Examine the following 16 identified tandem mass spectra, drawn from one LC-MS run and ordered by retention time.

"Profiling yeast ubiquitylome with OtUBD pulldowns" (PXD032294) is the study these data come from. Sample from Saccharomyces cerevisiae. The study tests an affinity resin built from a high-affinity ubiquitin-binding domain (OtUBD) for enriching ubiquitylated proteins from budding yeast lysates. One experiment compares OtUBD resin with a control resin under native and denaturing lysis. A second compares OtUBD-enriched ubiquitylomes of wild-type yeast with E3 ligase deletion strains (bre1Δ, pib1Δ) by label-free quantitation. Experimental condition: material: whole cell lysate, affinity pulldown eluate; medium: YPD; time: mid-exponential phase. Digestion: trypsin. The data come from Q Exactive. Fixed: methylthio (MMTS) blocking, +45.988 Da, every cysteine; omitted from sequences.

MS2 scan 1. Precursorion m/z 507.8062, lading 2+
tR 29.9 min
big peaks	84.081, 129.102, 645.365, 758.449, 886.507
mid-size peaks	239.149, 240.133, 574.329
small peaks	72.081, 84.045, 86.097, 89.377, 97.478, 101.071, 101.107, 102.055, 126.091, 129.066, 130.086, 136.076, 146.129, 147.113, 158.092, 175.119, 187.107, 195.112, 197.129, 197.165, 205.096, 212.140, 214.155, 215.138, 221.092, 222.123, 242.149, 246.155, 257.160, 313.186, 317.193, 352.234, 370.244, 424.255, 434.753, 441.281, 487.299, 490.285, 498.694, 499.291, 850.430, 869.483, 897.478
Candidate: KNIAATVAAR
How sure: 90%
Other contenders: none
Monoisotopic mass: 1013.5982 Da | Share of listed intensity explained: 35% | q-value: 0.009 | Protein: Probable serine/threonine-protein kinase HSL1 (HSL1, P34244) | Protein's organism: Saccharomyces cerevisiae | Measured neutral mass: 1013.598 Da | Residues the ladder does not order: N2-V7
Peak labels: imm. V = 72.081; imm. K-NH3 = 84.081; imm. L/I = 86.097; a1 = 101.107; y1-NH3 = 158.092; y1 = 175.119; y2 = 246.155; y3 = 317.193; y9-H2O²⁺ = 434.753; precursor-NH3²⁺ = 499.291; y9-NH3 = 869.483; y9 = 886.507

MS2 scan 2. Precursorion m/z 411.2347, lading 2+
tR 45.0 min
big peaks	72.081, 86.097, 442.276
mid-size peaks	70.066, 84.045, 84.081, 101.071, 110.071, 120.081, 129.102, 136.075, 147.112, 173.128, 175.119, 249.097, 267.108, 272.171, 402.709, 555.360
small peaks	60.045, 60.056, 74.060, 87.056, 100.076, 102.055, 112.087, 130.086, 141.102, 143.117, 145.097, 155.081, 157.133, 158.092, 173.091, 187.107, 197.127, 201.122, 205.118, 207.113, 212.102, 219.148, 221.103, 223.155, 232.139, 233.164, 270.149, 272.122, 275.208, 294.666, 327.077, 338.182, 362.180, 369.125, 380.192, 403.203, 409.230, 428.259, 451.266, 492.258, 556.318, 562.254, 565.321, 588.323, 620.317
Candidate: EHIPLGR
How sure: 90%
Other contenders: none
Monoisotopic mass: 820.4555 Da | Share of listed intensity explained: 43% | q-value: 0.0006 | Protein: RING finger protein PSH1 (PSH1, Q12161) | Protein's organism: Saccharomyces cerevisiae | Measured neutral mass: 820.455 Da | Residues the ladder does not order: E1-H2, P4-L5
Peak labels: imm. P = 70.066; imm. E-H2O = 84.045; imm. L/I = 86.097; a1 = 102.055; imm. H = 110.071; imm. R-NH3 = 112.087; y1-NH3 = 158.092; y1 = 175.119; y2 = 232.139; b2-H2O = 249.097; b2 = 267.108; b3-H2O = 362.180; b3 = 380.192; y4 = 442.276; y5 = 555.360

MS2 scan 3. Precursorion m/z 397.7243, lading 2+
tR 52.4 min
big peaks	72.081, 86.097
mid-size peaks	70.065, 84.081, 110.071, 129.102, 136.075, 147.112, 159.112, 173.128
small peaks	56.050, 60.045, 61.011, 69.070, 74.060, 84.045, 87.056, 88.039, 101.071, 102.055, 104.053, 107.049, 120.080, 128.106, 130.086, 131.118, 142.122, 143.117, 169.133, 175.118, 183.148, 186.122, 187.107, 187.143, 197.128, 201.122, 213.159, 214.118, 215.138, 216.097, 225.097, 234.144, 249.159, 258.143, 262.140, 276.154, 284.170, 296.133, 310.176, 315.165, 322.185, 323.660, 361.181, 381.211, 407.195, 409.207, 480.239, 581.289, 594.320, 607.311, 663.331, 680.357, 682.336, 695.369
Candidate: VTNVFSK
How sure: 99%
Other contenders: none
Monoisotopic mass: 793.4334 Da | Share of listed intensity explained: 41% | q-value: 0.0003 | Protein: Mitogen-activated protein kinase SLT2/MPK1 (SLT2, Q00772) | Protein's organism: Saccharomyces cerevisiae | Measured neutral mass: 793.434 Da | Residues the ladder does not order: none
Peak labels: imm. S = 60.045; imm. V = 72.081; imm. T = 74.060; imm. K-NH3 = 84.081; imm. N = 87.056; imm. F = 120.080; y1-H2O = 129.102; y1-NH3 = 130.086; y1 = 147.112; a2 = 173.128; b2 = 201.122; y2 = 234.144; b3 = 315.165; y3 = 381.211; y5 = 594.320; y6 = 695.369

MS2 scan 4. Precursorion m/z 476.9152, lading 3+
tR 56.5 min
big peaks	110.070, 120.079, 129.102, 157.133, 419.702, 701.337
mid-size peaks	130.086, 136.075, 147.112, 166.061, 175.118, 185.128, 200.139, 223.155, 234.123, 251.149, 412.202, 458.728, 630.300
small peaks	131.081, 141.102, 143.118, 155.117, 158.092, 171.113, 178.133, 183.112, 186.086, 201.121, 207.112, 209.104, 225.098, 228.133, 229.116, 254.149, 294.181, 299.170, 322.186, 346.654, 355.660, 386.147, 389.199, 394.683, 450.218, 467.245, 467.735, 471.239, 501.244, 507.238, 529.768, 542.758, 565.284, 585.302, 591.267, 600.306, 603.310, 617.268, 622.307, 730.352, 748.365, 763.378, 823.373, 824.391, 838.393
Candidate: KKEHSAYGSFFK
How sure: 90%
Other contenders: none
Monoisotopic mass: 1427.7197 Da | Share of listed intensity explained: 28% | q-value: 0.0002 | Protein: ATP-dependent RNA helicase DBP3 (DBP3, P20447) | Protein's organism: Saccharomyces cerevisiae | Measured neutral mass: 1427.724 Da | Residues the ladder does not order: E3-A6, G8-F10
Peak labels: imm. H = 110.070; imm. F = 120.079; b2²⁺ = 129.102; y1-NH3 = 130.086; imm. Y = 136.075; y1 = 147.112; y2 = 294.181; precursor-NH3³⁺ = 471.239; y5 = 585.302; y6-H2O = 730.352; y6 = 748.365

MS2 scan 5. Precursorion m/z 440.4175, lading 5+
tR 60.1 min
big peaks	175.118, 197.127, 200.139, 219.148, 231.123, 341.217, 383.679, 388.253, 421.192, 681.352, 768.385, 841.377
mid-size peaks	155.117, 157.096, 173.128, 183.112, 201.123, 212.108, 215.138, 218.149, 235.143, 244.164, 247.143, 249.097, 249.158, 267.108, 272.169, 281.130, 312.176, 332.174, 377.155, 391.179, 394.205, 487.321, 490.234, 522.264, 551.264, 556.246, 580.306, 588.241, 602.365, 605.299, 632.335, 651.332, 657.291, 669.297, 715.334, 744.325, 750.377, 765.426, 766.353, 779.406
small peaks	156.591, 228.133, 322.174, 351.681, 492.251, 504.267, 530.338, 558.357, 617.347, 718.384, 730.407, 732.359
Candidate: NLEHQLEEVKHPSTDEHR
How sure: 90%
Other contenders: none
Monoisotopic mass: 2197.0512 Da | Share of listed intensity explained: 24% | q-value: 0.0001 | Protein: Bud site selection protein 3 (BUD3, P25558) | Protein's organism: Saccharomyces cerevisiae | Measured neutral mass: 2197.051 Da | Residues the ladder does not order: N1-L2, E3-H11, D15-E16
Peak labels: y2²⁺ = 156.591; y1 = 175.118; a2 = 200.139; y3-H2O²⁺ = 212.108; b2 = 228.133; y7³⁺ = 281.130; y2 = 312.176; y7²⁺ = 421.192; y4 = 556.246; y5 = 657.291; y6 = 744.325; y7 = 841.377

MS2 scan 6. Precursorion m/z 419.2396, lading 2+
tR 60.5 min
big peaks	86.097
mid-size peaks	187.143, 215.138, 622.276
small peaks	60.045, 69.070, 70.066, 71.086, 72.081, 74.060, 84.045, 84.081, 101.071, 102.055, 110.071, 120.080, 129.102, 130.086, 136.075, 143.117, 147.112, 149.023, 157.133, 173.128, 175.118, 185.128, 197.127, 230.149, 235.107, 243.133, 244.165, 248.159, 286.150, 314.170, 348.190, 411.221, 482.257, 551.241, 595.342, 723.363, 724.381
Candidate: IEIAYTK
How sure: 99%
Other contenders: none
Monoisotopic mass: 836.4644 Da | Share of listed intensity explained: 66% | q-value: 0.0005 | Protein: Sphingoid long chain base kinase 4 (LCB4, Q12246) | Protein's organism: Saccharomyces cerevisiae | Measured neutral mass: 836.465 Da | Residues the ladder does not order: none
Peak labels: imm. T = 74.060; imm. E-H2O = 84.045; imm. K-NH3 = 84.081; imm. L/I = 86.097; imm. E = 102.055; y1-H2O = 129.102; y1-NH3 = 130.086; imm. Y = 136.075; y1 = 147.112; internal IA-CO = 157.133; internal IA = 185.128; a2 = 215.138; y2-H2O = 230.149; internal AY = 235.107; b2 = 243.133; y2 = 248.159; internal EIA = 314.170; internal IAY = 348.190; y3 = 411.221; y4 = 482.257; y5 = 595.342; y6 = 724.381

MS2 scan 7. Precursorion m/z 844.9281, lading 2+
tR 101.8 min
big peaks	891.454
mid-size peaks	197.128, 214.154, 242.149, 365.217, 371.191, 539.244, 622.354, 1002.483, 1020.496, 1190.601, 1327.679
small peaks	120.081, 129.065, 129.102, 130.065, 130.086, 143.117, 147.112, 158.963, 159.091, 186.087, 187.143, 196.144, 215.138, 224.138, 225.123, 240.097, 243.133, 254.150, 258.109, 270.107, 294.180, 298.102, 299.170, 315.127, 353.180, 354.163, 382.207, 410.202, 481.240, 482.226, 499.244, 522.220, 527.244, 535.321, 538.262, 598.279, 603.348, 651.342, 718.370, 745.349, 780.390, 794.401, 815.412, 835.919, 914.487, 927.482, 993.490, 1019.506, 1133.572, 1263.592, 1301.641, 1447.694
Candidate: QLEQGIEPGDSGIAFK
How sure: 99%
Other contenders: none
Monoisotopic mass: 1687.8417 Da | Share of listed intensity explained: 76% | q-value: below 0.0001 | Protein: ATP-dependent permease PDR12 (PDR12, Q02785) | Protein's organism: Saccharomyces cerevisiae | Measured neutral mass: 1687.842 Da | Residues the ladder does not order: Q1-L2, G9-D10, G12-I13
Peak labels: imm. F = 120.081; y1-H2O = 129.102; y1-NH3 = 130.086; y1 = 147.112; internal QG = 186.087; a2 = 214.154; internal LE-CO = 215.138; b2-H2O = 224.138; b2-NH3 = 225.123; internal EQ-H2O = 240.097; b2 = 242.149; internal LE = 243.133; internal EQ = 258.109; internal PGD = 270.107; y2 = 294.180; internal QGI = 299.170; internal EQG = 315.127; b3-H2O = 353.180; b3-NH3 = 354.163; y3 = 365.217; b3 = 371.191; b4-H2O = 481.240; b4-NH3 = 482.226; b4 = 499.244; internal PGDSGI = 527.244; y5 = 535.321; b5-H2O = 538.262; b5-NH3 = 539.244; y6 = 622.354; b6-H2O = 651.342; b7-H2O = 780.390; y8 = 794.401; precursor-H2O²⁺ = 835.919; y9 = 891.454; y10-H2O = 1002.483; y10 = 1020.496; y11 = 1133.572; y12 = 1190.601; y13-NH3 = 1301.641; y14 = 1447.694

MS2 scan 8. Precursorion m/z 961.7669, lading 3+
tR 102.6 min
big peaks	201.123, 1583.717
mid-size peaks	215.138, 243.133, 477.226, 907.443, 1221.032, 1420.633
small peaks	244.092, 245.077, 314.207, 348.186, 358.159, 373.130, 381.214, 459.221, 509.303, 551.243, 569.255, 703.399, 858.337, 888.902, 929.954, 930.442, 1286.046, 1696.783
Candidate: TVIEDENEEQIYDDEDKDLIESNK
How sure: 90%
Other contenders: none
Monoisotopic mass: 2882.2829 Da | Share of listed intensity explained: 75% | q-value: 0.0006 | Protein: Origin recognition complex subunit 1 (ORC1, P54784) | Protein's organism: Saccharomyces cerevisiae | Measured neutral mass: 2882.279 Da | Residues the ladder does not order: T1-V2, D5-Q10, D13-D18, S22-K24
Peak labels: b2 = 201.123; internal IE-CO = 215.138; internal IE = 243.133; internal EN = 244.092; internal ED = 245.077; b3 = 314.207; y3 = 348.186; internal IED = 358.159; y4-H2O = 459.221; y4 = 477.226; y6 = 703.399; y20²⁺ = 1221.032; y12 = 1420.633; y13 = 1583.717; y14 = 1696.783

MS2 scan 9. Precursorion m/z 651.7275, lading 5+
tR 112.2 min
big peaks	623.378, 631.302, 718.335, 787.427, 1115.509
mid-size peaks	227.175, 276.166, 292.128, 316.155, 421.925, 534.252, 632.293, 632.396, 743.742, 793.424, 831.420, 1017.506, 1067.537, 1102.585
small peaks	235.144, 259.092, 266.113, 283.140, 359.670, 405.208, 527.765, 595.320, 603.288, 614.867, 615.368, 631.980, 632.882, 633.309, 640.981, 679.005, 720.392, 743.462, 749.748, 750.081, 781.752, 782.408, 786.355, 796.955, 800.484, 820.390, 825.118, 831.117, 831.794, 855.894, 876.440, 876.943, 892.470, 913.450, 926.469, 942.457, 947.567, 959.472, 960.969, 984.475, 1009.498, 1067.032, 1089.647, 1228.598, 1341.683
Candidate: NPAPMHGHVILGSDHM[Oxidation]PILVYQISPEETR
How sure: 95%
Other contenders: none
Monoisotopic mass: 3253.6012 Da | Share of listed intensity explained: 38% | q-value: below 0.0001 | Protein: Squalene epoxidase ERG1 (ERG1, P32476) | Protein's organism: Saccharomyces cerevisiae | Measured neutral mass: 3253.601 Da | Residues the ladder does not order: N1-A3, P4-I10, L11-M16, T28-R29
Peak labels: b3-NH3 = 266.113; y2 = 276.166; b3 = 283.140; y5²⁺ = 316.155; y6²⁺ = 359.670; y3 = 405.208; b10²⁺ = 527.765; y4 = 534.252; b17³⁺ = 603.288; y5 = 631.302; b18³⁺ = 640.981; y6 = 718.335; y7 = 831.420; b16²⁺ = 855.894; y8-NH3 = 942.457; y8 = 959.472; b18²⁺ = 960.969; b19²⁺ = 1017.506; b20²⁺ = 1067.032; b20²⁺ 13C = 1067.537

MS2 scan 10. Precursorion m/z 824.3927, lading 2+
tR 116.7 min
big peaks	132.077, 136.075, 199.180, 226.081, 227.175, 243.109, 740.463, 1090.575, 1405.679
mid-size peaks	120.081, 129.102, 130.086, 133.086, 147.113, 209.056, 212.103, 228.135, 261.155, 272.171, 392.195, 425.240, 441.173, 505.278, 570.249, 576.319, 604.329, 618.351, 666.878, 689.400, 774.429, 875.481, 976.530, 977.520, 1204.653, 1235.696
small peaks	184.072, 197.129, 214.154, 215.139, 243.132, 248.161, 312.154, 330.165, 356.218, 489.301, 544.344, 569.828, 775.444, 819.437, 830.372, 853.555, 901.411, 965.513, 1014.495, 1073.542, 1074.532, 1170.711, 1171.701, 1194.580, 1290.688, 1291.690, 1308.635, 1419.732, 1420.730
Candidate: NQPNNDFELALMNK
How sure: 99%
Other contenders: none
Monoisotopic mass: 1646.7723 Da | Share of listed intensity explained: 32% | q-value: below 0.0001 | Protein: Protein OS-9 homolog (YOS9, Q99220) | Protein's organism: Saccharomyces cerevisiae | Measured neutral mass: 1646.771 Da | Residues the ladder does not order: N1-Q2, N5-D6, F7-E8
Peak labels: imm. F = 120.081; y1-H2O = 129.102; y1-NH3 = 130.086; y1 = 147.113; b2-NH3 = 226.081; b2 = 243.109; y2 = 261.155; y3 = 392.195; internal PNND = 441.173; y4 = 505.278; y5 = 576.319; y6 = 689.400; y8 = 965.513; y10 = 1194.580; y11 = 1308.635; y12 = 1405.679

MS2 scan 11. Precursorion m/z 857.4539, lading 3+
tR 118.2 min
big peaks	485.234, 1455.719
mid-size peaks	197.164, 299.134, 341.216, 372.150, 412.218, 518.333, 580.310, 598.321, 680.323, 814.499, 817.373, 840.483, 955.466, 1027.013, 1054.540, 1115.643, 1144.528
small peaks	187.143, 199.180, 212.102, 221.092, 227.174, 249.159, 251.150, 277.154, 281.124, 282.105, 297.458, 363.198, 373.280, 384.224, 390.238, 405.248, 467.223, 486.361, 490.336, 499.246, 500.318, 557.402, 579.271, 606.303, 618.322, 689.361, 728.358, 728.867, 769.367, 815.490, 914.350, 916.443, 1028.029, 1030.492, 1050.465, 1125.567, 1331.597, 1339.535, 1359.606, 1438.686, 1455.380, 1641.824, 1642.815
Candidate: KYLLPSNISVPTINNVHTSESTR
How sure: 99%
Other contenders: none
Monoisotopic mass: 2569.3500 Da | Share of listed intensity explained: 50% | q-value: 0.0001 | Measured neutral mass: 2569.340 Da | Residues the ladder does not order: K1-L3, P5-I8, S9-V10, P11-I13, S19-E20, S21-R23
Peak labels: internal PSN-H2O = 281.124; internal PSN = 299.134; y3 = 363.198; internal YLL = 390.238; b3 = 405.248; internal LPSN = 412.218; a4 = 490.336; internal PSNIS = 499.246; b4-H2O = 500.318; b4 = 518.333; y5 = 579.271; internal PSNISV = 598.321; y6 = 680.323; y13²⁺ = 728.358; y7 = 817.373; y8 = 916.443; y19²⁺ = 1027.013; y9 = 1030.492; b10 = 1115.643; y10 = 1144.528; y13-NH3 = 1438.686; y13 = 1455.719; y15 = 1641.824

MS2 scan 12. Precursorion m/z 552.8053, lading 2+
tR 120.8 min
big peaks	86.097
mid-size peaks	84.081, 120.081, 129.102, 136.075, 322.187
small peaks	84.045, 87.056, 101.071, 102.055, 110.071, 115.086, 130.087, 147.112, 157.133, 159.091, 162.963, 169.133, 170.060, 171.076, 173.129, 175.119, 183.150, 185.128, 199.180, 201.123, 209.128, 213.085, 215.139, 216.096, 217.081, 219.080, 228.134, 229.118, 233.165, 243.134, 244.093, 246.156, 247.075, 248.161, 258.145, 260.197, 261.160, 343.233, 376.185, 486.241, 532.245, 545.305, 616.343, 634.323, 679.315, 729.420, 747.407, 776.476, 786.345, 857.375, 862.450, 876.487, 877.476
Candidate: IDFIAGIEAR
How sure: 99%
Other contenders: none
Monoisotopic mass: 1103.5975 Da | Share of listed intensity explained: 55% | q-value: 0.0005 | Protein: Adenine phosphoribosyltransferase 2 (APT2, P36973) | Protein's organism: Saccharomyces cerevisiae | Measured neutral mass: 1103.596 Da | Residues the ladder does not order: I1-D2, G6-E8
Peak labels: imm. E-H2O = 84.045; imm. L/I = 86.097; imm. E = 102.055; imm. F = 120.081; internal IA-CO = 157.133; y1 = 175.119; internal IA = 185.128; a2 = 201.123; internal IE-CO = 215.139; b2 = 229.118; internal FI-CO = 233.165; internal IE = 243.134; y2 = 246.156; internal FI = 261.160; b3 = 376.185; y5 = 545.305; y6 = 616.343; y7 = 729.420; y8 = 876.487

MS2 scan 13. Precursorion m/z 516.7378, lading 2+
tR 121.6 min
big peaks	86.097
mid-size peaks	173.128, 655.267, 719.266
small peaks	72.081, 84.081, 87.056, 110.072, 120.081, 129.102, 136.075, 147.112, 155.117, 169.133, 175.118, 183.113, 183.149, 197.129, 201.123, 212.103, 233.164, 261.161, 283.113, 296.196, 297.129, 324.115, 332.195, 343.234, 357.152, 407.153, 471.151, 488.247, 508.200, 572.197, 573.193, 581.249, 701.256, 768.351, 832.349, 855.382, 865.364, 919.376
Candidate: LSIFTM[Oxidation]CR
How sure: 99%
Other contenders: none
Monoisotopic mass: 1031.4602 Da | Share of listed intensity explained: 83% | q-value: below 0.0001 | Protein: Cell membrane protein YLR413W (YLR413W, Q06689) | Protein's organism: Saccharomyces cerevisiae | Measured neutral mass: 1031.461 Da | Residues the ladder does not order: none
Peak labels: imm. L/I = 86.097; imm. F = 120.081; a2 = 173.128; y1 = 175.118; b2-H2O = 183.113; b2 = 201.123; internal IF-CO = 233.164; internal IF = 261.161; b3-H2O = 296.196; y2 = 324.115; y3-CH4SO = 407.153; y3 = 471.151; y4-CH4SO = 508.200; y4 = 572.197; y5-CH4SO = 655.267; y5-H2O = 701.256; y5 = 719.266; y6-CH4SO = 768.351; y6 = 832.349; y7-CH4SO = 855.382; y7 = 919.376

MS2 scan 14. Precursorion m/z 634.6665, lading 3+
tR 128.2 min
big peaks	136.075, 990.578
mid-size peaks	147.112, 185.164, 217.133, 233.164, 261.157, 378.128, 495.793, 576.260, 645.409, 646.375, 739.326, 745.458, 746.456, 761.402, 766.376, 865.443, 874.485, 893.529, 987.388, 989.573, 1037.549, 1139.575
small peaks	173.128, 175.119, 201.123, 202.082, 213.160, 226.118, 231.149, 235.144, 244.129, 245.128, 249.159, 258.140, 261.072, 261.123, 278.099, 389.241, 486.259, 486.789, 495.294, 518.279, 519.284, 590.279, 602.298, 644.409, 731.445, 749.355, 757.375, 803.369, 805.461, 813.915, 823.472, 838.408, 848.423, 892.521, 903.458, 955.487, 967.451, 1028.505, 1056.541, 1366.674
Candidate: KFLFDDVYLDKEIEK
How sure: 99%
Other contenders: none
Monoisotopic mass: 1900.9822 Da | Share of listed intensity explained: 36% | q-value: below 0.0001 | Protein: Nucleoporin NUP145 (NUP145, P49687) | Protein's organism: Saccharomyces cerevisiae | Measured neutral mass: 1900.978 Da | Residues the ladder does not order: K1-F4
Peak labels: imm. Y = 136.075; y1 = 147.112; internal FDD = 378.128; y3 = 389.241; y4 = 518.279; y5 = 646.375; b6-NH3 = 749.355; b12²⁺ = 757.375; y6 = 761.402; b6 = 766.376; b13²⁺ = 813.915; b7-NH3 = 848.423; b7 = 865.443; y7 = 874.485; b8 = 1028.505; y8 = 1037.549; y11 = 1366.674

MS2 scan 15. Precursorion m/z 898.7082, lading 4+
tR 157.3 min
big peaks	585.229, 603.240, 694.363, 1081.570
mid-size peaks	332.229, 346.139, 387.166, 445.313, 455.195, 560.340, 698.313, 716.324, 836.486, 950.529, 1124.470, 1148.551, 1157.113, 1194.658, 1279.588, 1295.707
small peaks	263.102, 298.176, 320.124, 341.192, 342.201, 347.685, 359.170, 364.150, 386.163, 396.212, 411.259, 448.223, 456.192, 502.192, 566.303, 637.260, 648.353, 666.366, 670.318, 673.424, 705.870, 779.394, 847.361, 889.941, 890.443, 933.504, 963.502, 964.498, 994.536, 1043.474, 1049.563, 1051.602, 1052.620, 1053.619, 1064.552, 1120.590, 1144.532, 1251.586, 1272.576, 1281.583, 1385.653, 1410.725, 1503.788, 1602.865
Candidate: [Acetyl]-AARPQQPPMEMPDLSNAIVAQDEMGRPFIIVK
How sure: 90%
Other contenders: none
Monoisotopic mass: 3590.8048 Da | Share of listed intensity explained: 18% | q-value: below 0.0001 | Protein: T-complex protein 1 subunit epsilon (CCT5, P40413) | Protein's organism: Saccharomyces cerevisiae | Measured neutral mass: 3590.804 Da | Residues the ladder does not order: A1-R3, P4-Q5, P8-E10, P12-L14, S15-I18, A20-K32
Peak labels: b3 = 341.192; b6²⁺ = 347.685; b7²⁺ = 396.212; b5 = 566.303; a6 = 666.366; b6 = 694.363; y18²⁺ = 994.536; b10 = 1148.551; y21²⁺ = 1157.113; b11 = 1279.588; y13 = 1503.788; y14 = 1602.865

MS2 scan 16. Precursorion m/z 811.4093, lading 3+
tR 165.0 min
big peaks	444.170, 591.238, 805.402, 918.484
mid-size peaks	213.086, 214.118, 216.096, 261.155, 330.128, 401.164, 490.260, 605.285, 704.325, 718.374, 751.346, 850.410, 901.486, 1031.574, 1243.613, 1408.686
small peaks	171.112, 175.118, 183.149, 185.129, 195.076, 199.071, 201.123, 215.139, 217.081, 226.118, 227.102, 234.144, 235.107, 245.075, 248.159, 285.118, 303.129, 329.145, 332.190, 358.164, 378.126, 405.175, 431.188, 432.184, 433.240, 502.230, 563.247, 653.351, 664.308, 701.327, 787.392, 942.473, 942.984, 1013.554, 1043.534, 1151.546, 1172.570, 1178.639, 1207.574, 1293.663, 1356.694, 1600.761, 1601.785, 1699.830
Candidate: TNSFVALVDEIAEFKDYEITK
How sure: 99%
Other contenders: none
Monoisotopic mass: 2431.2159 Da | Share of listed intensity explained: 26% | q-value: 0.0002 | Protein: Protein DOP1 (DOP1, Q03921) | Protein's organism: Saccharomyces cerevisiae | Measured neutral mass: 2431.206 Da | Residues the ladder does not order: T1-N2, F4-V5, A6-L7, D9-E10, F14-D16, Y17-I19, T20-K21
Peak labels: b2-NH3 = 199.071; b2 = 216.096; y2 = 248.159; b3-H2O = 285.118; b3 = 303.129; b4-H2O = 432.184; y5 = 653.351; y6-NH3 = 751.346; precursor-H2O³⁺ = 805.402; y14²⁺ = 850.410; y16²⁺ = 942.473; y8 = 1043.534; y9 = 1172.570; y10 = 1243.613; y11 = 1356.694; y13 = 1600.761; y14 = 1699.830